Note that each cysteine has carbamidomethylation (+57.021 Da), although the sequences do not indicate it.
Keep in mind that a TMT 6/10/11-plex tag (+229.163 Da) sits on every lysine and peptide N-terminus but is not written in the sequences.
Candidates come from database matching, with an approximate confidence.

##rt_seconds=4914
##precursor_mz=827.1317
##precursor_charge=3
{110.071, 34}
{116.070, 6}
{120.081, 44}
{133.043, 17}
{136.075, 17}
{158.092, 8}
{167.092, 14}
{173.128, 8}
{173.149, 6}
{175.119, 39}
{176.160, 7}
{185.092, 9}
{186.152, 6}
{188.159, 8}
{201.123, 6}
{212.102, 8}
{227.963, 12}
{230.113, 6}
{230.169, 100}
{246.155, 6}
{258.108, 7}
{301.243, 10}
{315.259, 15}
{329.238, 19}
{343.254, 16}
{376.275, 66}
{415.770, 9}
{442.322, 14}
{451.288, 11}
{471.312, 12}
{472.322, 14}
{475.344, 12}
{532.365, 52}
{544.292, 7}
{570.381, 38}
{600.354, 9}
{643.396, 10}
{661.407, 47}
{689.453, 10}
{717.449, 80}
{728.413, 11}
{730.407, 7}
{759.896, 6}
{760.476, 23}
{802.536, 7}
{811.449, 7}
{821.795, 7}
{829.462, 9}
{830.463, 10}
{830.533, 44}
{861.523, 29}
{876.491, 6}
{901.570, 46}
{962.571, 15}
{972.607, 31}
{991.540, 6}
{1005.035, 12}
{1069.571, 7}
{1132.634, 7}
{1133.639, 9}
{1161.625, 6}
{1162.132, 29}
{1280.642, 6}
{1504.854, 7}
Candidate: LQEQTFSSELKEELLAR 0.99
Modified residues: only the fixed ones | Molecular formula: C104[13C]8H185N25[15N]2O35 | Monoisotopic mass: 2478.3735 Da | Backbone bonds with an ion: 9 of 16 | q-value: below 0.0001 | Source protein: Long-chain-fatty-acid--CoA ligase heimdall (hll, Q9V3U0) | Position in protein: 192-208 | Taxon: Drosophila melanogaster | Neutral mass: 2478.373 Da | Order not shown by the fragments: F6-K11
Ions assigned: 120.081: immonium F; 158.092: y1-NH3; 175.119: y1; 230.169: intact tag; 246.155: y2; 315.259: a1; 343.254: b1; 471.312: b2; 472.322: y4; 600.354: b3; 728.413: b4; 730.407: y6; 811.449: b5-H2O; 829.462: b5; 876.491: y13++; 1005.035: y15++

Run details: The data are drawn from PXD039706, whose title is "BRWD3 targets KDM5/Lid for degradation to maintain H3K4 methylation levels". Organism of origin: Drosophila melanogaster. Conditions of this sample: material: embryos; time: 18-24 h after egg laying; extract: anti-HA immunoprecipitation; mixed conditions: BRWD3-HA IP and Oregon-R control IP, 3 replicates each. The proteins were cleaved with trypsin. Mass spectrometer: Orbitrap Fusion. Fragmentation method: HCD.